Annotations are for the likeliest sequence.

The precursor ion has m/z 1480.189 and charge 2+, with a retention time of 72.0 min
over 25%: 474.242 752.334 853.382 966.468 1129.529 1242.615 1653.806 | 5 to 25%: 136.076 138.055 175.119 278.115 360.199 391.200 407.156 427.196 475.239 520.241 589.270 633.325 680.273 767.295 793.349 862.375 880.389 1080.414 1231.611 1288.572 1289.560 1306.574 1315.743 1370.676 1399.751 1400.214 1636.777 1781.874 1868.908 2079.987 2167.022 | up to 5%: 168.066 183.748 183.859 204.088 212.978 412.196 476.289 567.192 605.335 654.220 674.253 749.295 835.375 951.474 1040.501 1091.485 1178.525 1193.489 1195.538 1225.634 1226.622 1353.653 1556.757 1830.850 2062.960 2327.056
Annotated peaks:
1653.806 → y13
1129.529 → y9
853.382 → y7
966.468 → y8
752.334 → y6
474.242 → y4
1242.615 → y10
589.270 → y5
2079.987 → y17
1370.676 → y11
1306.574 → b12
175.119 → y1
360.199 → y3
427.196 → int(PNSQ)
880.389 → b8
1636.777 → y13-NH3
1781.874 → y14
1289.560 → b12-NH3
1288.572 → b12-H2O
278.115 → int(GGY)
407.156 → int(GGYE)
2167.022 → y18
1868.908 → y15
633.325 → b6
136.076 → Imm-Y
862.375 → b8-H2O
391.200 → int(IGGY)
793.349 → b7
1178.525 → b11
1556.757 → y12
1091.485 → b10
1040.501 → y17 2+
1353.653 → y11-NH3
412.196 → int(QPW)
2062.960 → y17-NH3
605.335 → a6
2327.056 → y19
835.375 → y7-H2O
1830.850 → b16
Peptide: IIGGYEC[Carbamidomethyl]SPNSQPWQIYLTYDNGQR
P(correct): 99%
Formula: C131H191N35O42S
Theoretical neutral mass: 2958.3607 Da
Precursor neutral mass: 2958.363 Da

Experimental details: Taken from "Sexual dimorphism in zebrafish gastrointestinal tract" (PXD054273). The sample was obtained from Danio rerio. Experimental condition: material: gastrointestinal tract. Protease used: trypsin. Instrument used: Q Exactive HF. Fragmentation used: HCD.